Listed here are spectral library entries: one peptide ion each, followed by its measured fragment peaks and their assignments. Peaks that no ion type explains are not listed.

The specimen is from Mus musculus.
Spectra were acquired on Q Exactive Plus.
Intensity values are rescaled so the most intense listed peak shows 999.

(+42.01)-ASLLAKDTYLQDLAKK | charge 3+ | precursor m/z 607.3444
(129.102 894) "y1-H2O"
(130.086 107) "y1-NH3"
(136.075 999) "immonium Y"
(147.112 223) "y1"
(173.128 303) "int(SL-CO)"
(200.139 231) "int(AK)"
(201.086 249) "b2"
(201.123 150) "int(SL)"
(275.207 190) "y2"
(286.175 150) "a3"
(296.159 325) "b3-H2O"
(314.170 437) "b3"
(346.243 156) "y3"
(357.175 104) "int(LQD)"
(408.251 126) "y7++"
(427.254 236) "b4"
(459.327 234) "y4"
(498.290 139) "b5"
(574.354 403) "y5"
(661.868 203) "y11++"
(685.387 232) "y6-NH3"
(697.386 468) "y12++"
(702.413 560) "y6"
(741.413 126) "b7"
(753.928 548) "y13++"
(810.470 140) "y14++"
(815.497 350) "y7"
(824.447 137) "b8-H2O"
(842.461 311) "b8"
(853.988 193) "y15++"
(978.559 148) "y8"
(1005.529 115) "b9"
(1079.607 117) "y9"
(1194.633 214) "y10"
Conf.: 99%

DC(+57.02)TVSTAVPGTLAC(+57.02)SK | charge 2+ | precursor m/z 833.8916
(129.102 492) "y1-H2O"
(147.112 160) "y1"
(276.063 463) "b2"
(359.100 999) "b3-H2O"
(377.111 419) "b3"
(394.172 302) "y3"
(440.250 129) "int(PGTLA)"
(458.169 528) "b4-H2O"
(465.211 381) "y4"
(476.178 147) "b4"
(578.294 189) "y5"
(717.281 198) "b7-H2O"
(736.367 132) "y7"
(815.405 180) "y8-H2O"
(932.485 625) "y9"
(1003.518 405) "y10"
(1104.569 317) "y11"
(1191.600 985) "y12"
(1290.678 160) "y13"
Conf.: 99%